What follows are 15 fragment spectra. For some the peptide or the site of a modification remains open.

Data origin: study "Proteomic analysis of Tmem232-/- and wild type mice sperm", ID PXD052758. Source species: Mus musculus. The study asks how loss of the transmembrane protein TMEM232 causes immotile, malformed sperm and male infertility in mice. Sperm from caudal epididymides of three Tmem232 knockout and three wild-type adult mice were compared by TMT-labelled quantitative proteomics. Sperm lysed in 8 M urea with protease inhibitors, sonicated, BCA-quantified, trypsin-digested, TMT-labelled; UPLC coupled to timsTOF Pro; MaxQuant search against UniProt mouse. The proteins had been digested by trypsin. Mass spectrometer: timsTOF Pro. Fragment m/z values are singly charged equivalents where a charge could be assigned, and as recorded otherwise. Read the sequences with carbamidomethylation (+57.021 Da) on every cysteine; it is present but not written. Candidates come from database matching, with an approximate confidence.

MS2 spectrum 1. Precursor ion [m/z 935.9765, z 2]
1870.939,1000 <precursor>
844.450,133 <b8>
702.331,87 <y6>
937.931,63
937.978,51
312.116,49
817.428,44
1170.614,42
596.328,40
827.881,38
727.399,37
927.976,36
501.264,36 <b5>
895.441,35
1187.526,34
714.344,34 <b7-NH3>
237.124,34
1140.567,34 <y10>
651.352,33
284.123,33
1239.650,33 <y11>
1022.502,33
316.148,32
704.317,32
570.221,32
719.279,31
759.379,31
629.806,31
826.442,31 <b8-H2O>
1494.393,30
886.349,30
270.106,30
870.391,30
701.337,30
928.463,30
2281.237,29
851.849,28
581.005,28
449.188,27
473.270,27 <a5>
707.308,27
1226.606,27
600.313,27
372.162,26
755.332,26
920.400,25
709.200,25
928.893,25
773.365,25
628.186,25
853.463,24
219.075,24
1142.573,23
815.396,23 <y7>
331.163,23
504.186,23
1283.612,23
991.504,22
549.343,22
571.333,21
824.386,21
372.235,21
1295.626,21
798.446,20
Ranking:
1) KGESVMVLPDLPEEEAK | 90%
Formula: C81H135N19O29S | Calculated mass: 1869.9394 Da | Precursor error: -0.5 ppm | From protein: Peroxiredoxin-6 (Prdx6b, Q8BG37) | Observed mass: 1869.938 Da | Residues the ladder does not order: K1-V5, P9-D10, P12-K17

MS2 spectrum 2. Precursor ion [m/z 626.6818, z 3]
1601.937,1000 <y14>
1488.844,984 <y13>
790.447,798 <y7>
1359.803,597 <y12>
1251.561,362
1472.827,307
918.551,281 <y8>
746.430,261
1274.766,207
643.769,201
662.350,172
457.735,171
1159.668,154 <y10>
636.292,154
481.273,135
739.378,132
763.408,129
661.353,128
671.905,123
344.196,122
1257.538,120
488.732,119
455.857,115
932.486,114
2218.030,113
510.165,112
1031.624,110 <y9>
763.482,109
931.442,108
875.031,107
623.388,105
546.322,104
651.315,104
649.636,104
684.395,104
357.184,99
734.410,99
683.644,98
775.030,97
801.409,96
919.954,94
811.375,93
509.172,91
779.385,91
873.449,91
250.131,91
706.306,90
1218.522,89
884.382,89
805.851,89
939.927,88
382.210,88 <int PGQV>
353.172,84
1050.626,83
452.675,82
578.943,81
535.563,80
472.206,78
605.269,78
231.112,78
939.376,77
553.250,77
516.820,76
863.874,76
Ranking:
1) EFIESLQLKPGQVVYK | 90%
Formula: C88H140N20O25 | Calculated mass: 1877.0299 Da | Precursor error: -3.3 ppm | From protein: Palmitoyltransferase ZDHHC3 (Zdhhc3, Q8R173) | Observed mass: 1877.024 Da | Residues the ladder does not order: E1-F2, S5-L6, P10-K16

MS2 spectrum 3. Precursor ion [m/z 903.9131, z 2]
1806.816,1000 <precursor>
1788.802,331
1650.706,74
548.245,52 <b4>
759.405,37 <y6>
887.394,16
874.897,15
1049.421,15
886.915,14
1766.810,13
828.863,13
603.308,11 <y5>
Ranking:
1) FREDCPQDREELGR | 60%
Observed mass: 1805.812 Da

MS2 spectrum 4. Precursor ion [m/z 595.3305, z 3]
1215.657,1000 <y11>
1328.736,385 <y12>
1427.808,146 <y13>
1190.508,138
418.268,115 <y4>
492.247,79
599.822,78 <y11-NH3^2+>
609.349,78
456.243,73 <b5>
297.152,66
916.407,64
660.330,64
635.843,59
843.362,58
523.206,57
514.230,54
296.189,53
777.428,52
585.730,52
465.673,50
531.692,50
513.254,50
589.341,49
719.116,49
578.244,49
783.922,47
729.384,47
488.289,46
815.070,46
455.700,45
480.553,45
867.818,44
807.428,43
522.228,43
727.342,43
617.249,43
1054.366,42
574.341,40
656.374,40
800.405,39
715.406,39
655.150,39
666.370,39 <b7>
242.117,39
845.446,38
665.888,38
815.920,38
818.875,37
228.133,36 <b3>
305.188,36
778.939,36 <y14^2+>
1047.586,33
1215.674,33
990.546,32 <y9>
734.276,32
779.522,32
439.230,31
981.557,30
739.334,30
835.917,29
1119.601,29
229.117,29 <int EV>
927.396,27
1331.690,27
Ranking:
1) GGLEVLPQALHNHLASK | 90%
Formula: C79H130N24O23 | Calculated mass: 1782.9741 Da | Precursor error: -2.5 ppm | From protein: Protoporphyrinogen oxidase (Ppox, P51175) | Observed mass: 1782.970 Da | Residues the ladder does not order: G1-L3, A9-H13, L14-K17

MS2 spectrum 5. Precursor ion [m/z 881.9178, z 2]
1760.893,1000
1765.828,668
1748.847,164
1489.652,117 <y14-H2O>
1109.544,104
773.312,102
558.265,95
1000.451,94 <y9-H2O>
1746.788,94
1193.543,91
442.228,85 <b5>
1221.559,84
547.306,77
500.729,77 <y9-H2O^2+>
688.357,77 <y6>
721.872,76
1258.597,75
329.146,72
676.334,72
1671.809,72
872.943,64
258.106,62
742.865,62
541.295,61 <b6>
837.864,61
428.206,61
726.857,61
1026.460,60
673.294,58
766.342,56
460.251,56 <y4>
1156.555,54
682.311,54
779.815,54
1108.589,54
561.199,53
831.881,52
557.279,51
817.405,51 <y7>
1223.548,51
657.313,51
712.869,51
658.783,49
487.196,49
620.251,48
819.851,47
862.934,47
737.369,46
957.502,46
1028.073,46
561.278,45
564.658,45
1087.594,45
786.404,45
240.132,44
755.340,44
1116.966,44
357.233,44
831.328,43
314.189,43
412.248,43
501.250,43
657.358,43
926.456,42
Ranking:
1) ALAGEVGM(ox)SNELDDVAR | 90%
Formula: C71H119N21O29S | Calculated mass: 1761.8203 Da | Precursor error: +0.4 ppm | From protein: Dynein, axonemal, heavy chain 10 (Dnah10, D3YYQ8) | Observed mass: 1761.821 Da | Residues the ladder does not order: A1-E5, G7-N10, L12-D13, D14-R17

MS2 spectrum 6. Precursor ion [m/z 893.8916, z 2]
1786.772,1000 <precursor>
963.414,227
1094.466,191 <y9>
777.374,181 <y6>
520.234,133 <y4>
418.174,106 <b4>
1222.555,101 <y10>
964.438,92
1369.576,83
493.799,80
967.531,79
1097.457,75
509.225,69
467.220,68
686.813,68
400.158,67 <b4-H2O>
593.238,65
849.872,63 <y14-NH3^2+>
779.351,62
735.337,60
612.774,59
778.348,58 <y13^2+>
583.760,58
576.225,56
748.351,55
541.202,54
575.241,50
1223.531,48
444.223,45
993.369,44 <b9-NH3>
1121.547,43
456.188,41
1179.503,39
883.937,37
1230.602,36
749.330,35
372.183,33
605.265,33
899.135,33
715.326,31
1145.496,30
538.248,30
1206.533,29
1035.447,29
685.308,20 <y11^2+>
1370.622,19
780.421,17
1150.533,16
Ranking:
1) ACSVFQMADKEEESR | 90%
Formula: C72H115N21O28S2 | Calculated mass: 1785.7662 Da | Precursor error: +1.4 ppm | From protein: Antiviral innate immune response receptor RIG-I (Rigi, Q6Q899) | Observed mass: 1785.769 Da | Residues the ladder does not order: A1-C2, S3-V4, M7-D9, K10-E11, E12-R15

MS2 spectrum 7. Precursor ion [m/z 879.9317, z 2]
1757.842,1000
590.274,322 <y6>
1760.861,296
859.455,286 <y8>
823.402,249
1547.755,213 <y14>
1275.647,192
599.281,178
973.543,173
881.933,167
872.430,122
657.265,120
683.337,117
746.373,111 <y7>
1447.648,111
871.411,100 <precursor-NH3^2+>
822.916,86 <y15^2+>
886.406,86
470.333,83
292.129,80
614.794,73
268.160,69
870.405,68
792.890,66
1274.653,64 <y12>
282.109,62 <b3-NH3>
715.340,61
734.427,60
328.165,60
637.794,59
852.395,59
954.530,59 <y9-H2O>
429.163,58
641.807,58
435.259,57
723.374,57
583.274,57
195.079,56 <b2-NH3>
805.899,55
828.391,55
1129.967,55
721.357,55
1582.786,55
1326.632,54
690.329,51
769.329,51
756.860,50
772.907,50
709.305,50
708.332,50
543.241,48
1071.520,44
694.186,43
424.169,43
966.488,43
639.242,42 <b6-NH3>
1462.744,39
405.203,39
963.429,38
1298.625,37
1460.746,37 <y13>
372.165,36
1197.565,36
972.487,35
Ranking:
1) NPSWGNMILRPGSDSK | 90%
Formula: C75H119N23O24S | Calculated mass: 1757.8519 Da | Precursor error: -1.7 ppm | From protein: Signal-transducing adaptor protein 1 (Stap1, Q9JM90) | Observed mass: 1757.849 Da | Residues the ladder does not order: G5-I8, P11-K16

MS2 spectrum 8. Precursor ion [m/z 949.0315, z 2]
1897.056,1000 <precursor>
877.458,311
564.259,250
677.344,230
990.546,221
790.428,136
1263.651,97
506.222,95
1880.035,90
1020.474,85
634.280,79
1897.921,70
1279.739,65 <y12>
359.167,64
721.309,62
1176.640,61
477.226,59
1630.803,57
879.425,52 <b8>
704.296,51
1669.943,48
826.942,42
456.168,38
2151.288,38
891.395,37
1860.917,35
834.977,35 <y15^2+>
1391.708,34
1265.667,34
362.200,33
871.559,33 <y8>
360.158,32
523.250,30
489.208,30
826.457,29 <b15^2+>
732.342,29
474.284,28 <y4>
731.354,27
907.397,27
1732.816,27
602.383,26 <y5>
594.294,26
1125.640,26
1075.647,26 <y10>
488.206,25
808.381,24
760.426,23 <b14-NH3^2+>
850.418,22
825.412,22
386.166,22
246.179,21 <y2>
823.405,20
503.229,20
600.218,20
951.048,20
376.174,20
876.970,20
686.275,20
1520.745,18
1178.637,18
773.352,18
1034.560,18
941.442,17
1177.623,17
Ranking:
1) DIFNKGFGFGLVKLDVK | 90%
Formula: C91H141N21O23 | Calculated mass: 1896.0509 Da | Precursor error: -1.3 ppm | From protein: Non-selective voltage-gated ion channel VDAC2 (Vdac2, Q60930) | Observed mass: 1896.048 Da | Residues the ladder does not order: D1-I2, F3-K5, G6-F7, G10-V12, L14-D15, V16-K17

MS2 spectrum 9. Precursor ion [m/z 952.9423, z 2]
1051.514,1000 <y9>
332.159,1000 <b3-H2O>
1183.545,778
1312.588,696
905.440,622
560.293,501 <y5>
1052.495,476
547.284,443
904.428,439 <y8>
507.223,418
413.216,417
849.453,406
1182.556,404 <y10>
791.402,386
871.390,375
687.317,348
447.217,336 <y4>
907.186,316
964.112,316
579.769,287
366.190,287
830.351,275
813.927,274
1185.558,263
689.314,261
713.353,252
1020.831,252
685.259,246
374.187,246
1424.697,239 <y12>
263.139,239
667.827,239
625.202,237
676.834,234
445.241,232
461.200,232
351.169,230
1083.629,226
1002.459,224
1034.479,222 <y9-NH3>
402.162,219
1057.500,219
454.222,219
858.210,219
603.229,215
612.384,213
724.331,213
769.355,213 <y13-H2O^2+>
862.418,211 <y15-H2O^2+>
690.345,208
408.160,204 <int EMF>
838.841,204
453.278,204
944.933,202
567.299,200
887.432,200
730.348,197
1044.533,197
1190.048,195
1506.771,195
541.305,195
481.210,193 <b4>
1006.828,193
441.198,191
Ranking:
1) YSVMLEMFNTELDNAK | 90%
Formula: C83H129N19O28S2 | Calculated mass: 1903.8696 Da | Precursor error: +0.2 ppm | From protein: Dynein axonemal heavy chain 17 (Dnah17, Q69Z23) | Observed mass: 1903.870 Da | Residues the ladder does not order: Y1-M4, L5-E6, N9-E11, D13-K16

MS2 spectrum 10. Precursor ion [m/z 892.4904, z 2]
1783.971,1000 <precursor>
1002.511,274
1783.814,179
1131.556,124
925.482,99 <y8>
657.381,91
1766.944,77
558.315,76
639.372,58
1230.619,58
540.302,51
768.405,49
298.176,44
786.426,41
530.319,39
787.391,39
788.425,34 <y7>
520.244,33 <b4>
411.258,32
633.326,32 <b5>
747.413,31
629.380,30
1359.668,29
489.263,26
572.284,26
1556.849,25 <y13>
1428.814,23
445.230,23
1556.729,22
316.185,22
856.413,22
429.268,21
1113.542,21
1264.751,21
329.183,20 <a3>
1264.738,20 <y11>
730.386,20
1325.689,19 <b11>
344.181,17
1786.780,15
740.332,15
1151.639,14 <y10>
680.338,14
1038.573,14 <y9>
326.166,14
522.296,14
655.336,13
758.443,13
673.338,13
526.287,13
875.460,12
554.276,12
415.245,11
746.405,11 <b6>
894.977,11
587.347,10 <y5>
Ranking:
1) NLEYLLLHSNQLQAK | 90%
Formula: C80H130N22O24 | Calculated mass: 1782.9628 Da | Precursor error: +1.9 ppm | From protein: Podocan (Podn, Q7TQ62) | Observed mass: 1782.966 Da | Residues the ladder does not order: N1-L2, E3-Y4, S9-N10, L12-K15

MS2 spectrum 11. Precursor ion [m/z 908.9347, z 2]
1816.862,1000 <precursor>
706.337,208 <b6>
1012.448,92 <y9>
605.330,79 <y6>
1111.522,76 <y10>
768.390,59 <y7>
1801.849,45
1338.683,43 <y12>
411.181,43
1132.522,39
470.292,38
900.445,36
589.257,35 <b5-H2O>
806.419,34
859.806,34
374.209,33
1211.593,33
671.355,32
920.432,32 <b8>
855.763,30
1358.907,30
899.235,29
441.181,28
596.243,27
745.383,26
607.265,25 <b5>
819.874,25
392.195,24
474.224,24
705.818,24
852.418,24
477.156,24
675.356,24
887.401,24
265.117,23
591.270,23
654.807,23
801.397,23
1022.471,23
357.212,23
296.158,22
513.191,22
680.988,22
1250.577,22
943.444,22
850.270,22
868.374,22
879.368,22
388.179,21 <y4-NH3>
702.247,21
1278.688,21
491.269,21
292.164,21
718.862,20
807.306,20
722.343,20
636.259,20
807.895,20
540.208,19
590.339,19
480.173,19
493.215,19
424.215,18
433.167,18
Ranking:
1) TDFDKVVDEYSLNSGK | 90%
Formula: C79H121N19O30 | Calculated mass: 1815.8527 Da | Precursor error: +1.2 ppm | From protein: Hexokinase-1 (Hk1, P17710) | Observed mass: 1815.855 Da | Residues the ladder does not order: T1-D4, S11-K16

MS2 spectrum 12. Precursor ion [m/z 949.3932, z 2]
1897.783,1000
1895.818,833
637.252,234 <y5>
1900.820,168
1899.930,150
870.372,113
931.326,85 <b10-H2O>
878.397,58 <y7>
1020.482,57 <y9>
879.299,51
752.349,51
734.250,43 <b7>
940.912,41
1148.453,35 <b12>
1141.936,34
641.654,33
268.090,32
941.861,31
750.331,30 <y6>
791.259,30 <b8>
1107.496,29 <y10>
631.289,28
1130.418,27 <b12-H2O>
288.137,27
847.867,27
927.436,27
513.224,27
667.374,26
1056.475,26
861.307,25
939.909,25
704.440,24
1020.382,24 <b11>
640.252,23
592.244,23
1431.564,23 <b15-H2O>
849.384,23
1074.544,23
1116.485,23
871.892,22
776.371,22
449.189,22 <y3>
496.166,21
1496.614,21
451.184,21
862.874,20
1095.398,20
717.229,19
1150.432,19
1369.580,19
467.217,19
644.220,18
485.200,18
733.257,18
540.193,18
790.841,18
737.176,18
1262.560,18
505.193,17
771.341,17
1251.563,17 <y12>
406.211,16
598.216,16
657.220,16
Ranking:
1) SGEEEDSGSAAQLGMCNR | 90%
Formula: C71H116N24O33S2 | Calculated mass: 1896.7578 Da | Precursor error: +7.4 ppm | From protein: Huntingtin (Htt, P42859) | Observed mass: 1896.772 Da | Residues the ladder does not order: S1-D6, G14-M15, C16-R18

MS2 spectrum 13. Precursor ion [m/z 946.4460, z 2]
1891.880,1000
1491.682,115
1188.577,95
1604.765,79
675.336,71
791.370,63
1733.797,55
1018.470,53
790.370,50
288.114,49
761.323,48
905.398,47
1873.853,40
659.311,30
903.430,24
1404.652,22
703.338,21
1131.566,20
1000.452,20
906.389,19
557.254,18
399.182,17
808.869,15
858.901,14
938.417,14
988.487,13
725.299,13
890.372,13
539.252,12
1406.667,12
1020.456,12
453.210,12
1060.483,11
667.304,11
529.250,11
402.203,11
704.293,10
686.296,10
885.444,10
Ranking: no peptide assigned
Observed mass: 1890.877 Da

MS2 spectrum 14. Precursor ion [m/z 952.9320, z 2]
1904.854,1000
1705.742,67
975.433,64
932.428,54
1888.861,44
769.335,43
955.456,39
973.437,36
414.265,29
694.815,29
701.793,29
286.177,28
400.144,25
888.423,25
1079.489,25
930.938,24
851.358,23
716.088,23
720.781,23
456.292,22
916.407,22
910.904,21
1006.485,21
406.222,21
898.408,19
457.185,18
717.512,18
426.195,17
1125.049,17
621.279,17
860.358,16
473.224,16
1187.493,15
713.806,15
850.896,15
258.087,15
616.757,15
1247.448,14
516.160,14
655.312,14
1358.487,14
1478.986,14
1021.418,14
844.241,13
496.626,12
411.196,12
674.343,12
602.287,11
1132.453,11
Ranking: no peptide assigned
Observed mass: 1903.849 Da

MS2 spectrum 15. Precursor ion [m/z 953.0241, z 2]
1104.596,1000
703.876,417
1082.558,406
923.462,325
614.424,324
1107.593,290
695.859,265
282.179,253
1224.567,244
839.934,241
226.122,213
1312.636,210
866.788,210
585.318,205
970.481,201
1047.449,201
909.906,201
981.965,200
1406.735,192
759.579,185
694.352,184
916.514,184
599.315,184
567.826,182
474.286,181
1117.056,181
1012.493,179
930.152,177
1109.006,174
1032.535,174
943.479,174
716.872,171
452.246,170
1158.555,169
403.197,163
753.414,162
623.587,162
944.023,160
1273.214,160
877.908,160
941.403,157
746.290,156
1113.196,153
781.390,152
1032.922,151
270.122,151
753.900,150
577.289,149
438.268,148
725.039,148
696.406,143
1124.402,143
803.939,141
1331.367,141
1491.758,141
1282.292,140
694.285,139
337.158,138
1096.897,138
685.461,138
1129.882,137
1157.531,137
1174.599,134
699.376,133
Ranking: no reliable match
Observed mass: 1904.034 Da